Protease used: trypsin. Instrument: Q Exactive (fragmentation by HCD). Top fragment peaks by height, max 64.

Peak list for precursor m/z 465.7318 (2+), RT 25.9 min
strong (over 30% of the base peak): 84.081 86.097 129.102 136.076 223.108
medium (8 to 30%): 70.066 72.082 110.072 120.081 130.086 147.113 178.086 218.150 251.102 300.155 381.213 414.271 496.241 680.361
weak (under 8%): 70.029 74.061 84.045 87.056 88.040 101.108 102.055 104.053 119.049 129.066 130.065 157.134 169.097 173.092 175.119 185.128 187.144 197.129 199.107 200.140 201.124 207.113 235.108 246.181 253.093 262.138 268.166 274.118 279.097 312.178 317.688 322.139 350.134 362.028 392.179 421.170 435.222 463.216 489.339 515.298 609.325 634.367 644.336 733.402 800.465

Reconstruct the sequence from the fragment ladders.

Precursor m/z = 465.7318, charge = 2+, neutral mass = 929.449 Da.

Reading from the C-terminal end, the y series starts at water plus a proton (19.018):
y1 147.113: +128.095 = K
y2 218.150: +71.037 = A
y3 381.213: +163.063 = Y
y4 496.241: +115.028 = D
y5 609.325: +113.084 = L/I
y6 680.361: +71.036 = A
Gap between the last y ion and the whole peptide (MH+): 250.10 = tentatively S + Y, order unknown

Start at 1.007 (a proton) and follow the b series from the N-terminus:
b2 251.102: +250.095 = tentatively S + Y, order unknown
b3 322.139: +71.037 = A
b4 435.222: +113.083 = L/I

Sequence with mass gaps: <250.095>ALDYAK. Leu and Ile weigh the same, so both are written L.

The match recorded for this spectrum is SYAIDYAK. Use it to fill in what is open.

Gap 250.095 -> SY (250.095)
Total: 929.449 Da calculated, 929.449 Da from the precursor.

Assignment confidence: firm, 99%
Explained peaks: Imm-K-NH3 at 84.081, Imm-L/I at 86.097, Imm-D at 88.040, Imm-K at 101.108, y1-H2O at 129.102, y1-NH3 at 130.086, Imm-Y at 136.076, y1 at 147.113, int(AI-CO) at 157.134, int(AI) at 185.128, y2-H2O at 200.140, y2-NH3 at 201.124, int(YA-CO) at 207.113, y2 at 218.150, a2 at 223.108, int(YA) at 235.108, b2 at 251.102, int(DY) at 279.097, int(AID) at 300.155, b3 at 322.139, int(DYA) at 350.134, y3 at 381.213, int(IDY) at 392.179, b4 at 435.222, int(YAID) at 463.216, y4 at 496.241, y5 at 609.325, y6 at 680.361